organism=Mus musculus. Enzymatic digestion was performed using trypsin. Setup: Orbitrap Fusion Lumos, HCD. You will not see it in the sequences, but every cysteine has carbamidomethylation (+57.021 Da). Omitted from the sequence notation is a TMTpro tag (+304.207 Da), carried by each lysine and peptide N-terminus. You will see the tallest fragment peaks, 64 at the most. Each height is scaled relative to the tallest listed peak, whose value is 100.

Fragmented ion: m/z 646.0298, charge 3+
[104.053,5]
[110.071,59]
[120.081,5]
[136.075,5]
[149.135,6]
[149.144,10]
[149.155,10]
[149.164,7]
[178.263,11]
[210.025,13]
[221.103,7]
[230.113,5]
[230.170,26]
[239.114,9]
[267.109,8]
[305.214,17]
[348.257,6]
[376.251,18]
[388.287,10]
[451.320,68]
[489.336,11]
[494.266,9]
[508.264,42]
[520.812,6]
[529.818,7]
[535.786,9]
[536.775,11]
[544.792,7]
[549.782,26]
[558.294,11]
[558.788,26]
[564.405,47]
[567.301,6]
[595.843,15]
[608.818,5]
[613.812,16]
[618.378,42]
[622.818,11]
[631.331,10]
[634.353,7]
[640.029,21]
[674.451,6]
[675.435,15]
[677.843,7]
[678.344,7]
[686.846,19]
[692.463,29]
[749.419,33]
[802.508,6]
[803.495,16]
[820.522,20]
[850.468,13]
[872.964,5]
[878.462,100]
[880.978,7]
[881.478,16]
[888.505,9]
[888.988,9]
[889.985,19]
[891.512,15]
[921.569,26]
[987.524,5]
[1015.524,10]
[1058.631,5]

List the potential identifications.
{"ALEMEHTQQLK": 0.90}

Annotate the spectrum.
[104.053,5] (imm. M)
[110.071,59] (imm. H)
[120.081,5] (n/a)
[136.075,5] (n/a)
[149.135,6] (n/a)
[149.144,10] (n/a)
[149.155,10] (n/a)
[149.164,7] (n/a)
[178.263,11] (n/a)
[210.025,13] (n/a)
[221.103,7] (internal HT-H2O)
[230.113,5] (internal TQ)
[230.170,26] (n/a)
[239.114,9] (internal HT)
[267.109,8] (internal EH)
[305.214,17] (whole tag)
[348.257,6] (a1)
[376.251,18] (b1)
[388.287,10] (n/a)
[451.320,68] (y1)
[489.336,11] (b2)
[494.266,9] (n/a)
[508.264,42] (b6 2+)
[520.812,6] (y6-H2O 2+)
[529.818,7] (y6 2+)
[535.786,9] (n/a)
[536.775,11] (n/a)
[544.792,7] (n/a)
[549.782,26] (b7-H2O 2+)
[558.294,11] (n/a)
[558.788,26] (b7 2+)
[564.405,47] (y2)
[567.301,6] (n/a)
[595.843,15] (n/a)
[608.818,5] (n/a)
[613.812,16] (b8-H2O 2+)
[618.378,42] (b3)
[622.818,11] (b8 2+)
[631.331,10] (n/a)
[634.353,7] (n/a)
[640.029,21] (p-H2O 3+)
[674.451,6] (y3-H2O)
[675.435,15] (y3-NH3)
[677.843,7] (b9-H2O 2+)
[678.344,7] (b9-H2O 2+ M+1)
[686.846,19] (b9 2+)
[692.463,29] (y3)
[749.419,33] (b4)
[802.508,6] (y4-H2O)
[803.495,16] (y4-NH3)
[820.522,20] (y4)
[850.468,13] (a5)
[872.964,5] (n/a)
[878.462,100] (b5)
[880.978,7] (n/a)
[881.478,16] (n/a)
[888.505,9] (n/a)
[888.988,9] (n/a)
[889.985,19] (n/a)
[891.512,15] (n/a)
[921.569,26] (y5)
[987.524,5] (a6)
[1015.524,10] (b6)
[1058.631,5] (y6)

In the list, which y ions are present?
y1, y2, y3, y4, y5 and y6.

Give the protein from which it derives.
Dysbindin (Dtnbp1, Q91WZ8), residues 181 to 191.